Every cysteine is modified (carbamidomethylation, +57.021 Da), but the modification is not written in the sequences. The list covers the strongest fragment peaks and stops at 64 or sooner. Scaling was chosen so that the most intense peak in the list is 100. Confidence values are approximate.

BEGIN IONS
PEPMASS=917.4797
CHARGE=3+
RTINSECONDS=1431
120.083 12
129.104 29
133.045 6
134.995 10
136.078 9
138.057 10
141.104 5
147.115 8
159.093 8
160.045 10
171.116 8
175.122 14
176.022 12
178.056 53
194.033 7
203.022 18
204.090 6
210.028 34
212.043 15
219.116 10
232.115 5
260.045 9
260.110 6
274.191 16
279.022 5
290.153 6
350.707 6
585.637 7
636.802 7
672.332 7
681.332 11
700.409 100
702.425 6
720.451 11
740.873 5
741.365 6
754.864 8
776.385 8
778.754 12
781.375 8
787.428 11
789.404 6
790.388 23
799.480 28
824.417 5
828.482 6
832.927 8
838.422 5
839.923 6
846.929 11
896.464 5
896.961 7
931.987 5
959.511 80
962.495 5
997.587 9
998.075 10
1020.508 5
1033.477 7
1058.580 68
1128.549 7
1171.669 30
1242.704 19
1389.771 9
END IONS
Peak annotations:
175.122	y1 +R
274.191	y2 +V
700.409	y6
350.707	y6^2+
799.480	y7 +V
959.511	y8 +C
1058.580	y9 +V
1171.669	y10 +I
1242.704	y11 +A
1389.771	y12 +F
171.116	b2 +IG
789.404	b7
1033.477	b9 +ED
681.332	b12^2+ +KEA
754.864	b13^2+ +F
790.388	b14^2+ +A
846.929	b15^2+ +I
896.464	b16^2+ +V
636.802	b11-H2O^2+
672.332	b12-H2O^2+
781.375	b14-H2O^2+
838.422	b15-NH3^2+
219.116	internal AF
232.115	internal VC-CO
260.110	internal VC
290.153	internal AFA
120.083	immonium F
133.045	immonium C(cam)
896.961	b16^2+ M+1
Interpretation: IGTCQTKEDKEAFAIVCVPLSEVR
Certainty: 90%
Mods: only the fixed ones | Formula: C118H196N32O39S2 | Calculated monoisotopic mass: 2749.3779 Da | Mass error: +14.3 ppm | Share of listed intensity explained: 58% | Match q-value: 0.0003 | Organism: Mus musculus | Residues the ladder does not order: I1-G2, T3-K7, E8-D9, K10-A12, P19-E22

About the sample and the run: The sample material stems from Mus musculus. Digestion: trypsin. Note that the data were acquired on LTQ Orbitrap Elite with HCD fragmentation.